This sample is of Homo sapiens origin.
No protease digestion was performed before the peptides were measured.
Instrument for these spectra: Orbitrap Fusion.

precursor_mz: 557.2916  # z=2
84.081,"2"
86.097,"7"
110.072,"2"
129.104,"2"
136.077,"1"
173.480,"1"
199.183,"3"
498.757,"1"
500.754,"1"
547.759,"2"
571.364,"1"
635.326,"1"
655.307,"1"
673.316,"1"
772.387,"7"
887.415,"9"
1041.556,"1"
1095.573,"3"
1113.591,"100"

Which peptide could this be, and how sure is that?
LLDHRMTEV
Est. probability: 99%

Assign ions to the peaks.
imm L/I: 86.097
imm H: 110.072
a2: 199.183
b8²⁺: 498.757
y8²⁺: 500.754
y5: 635.326
y6: 772.387
y7: 887.415
precursor: 1113.591

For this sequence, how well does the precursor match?
Error in ppm: +3.4 (calculated m/z 557.2897).

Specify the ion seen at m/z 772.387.
m/z: 772.387 | Ion: y6 | Description: the last 6 residues (HRMTEV), charge 1+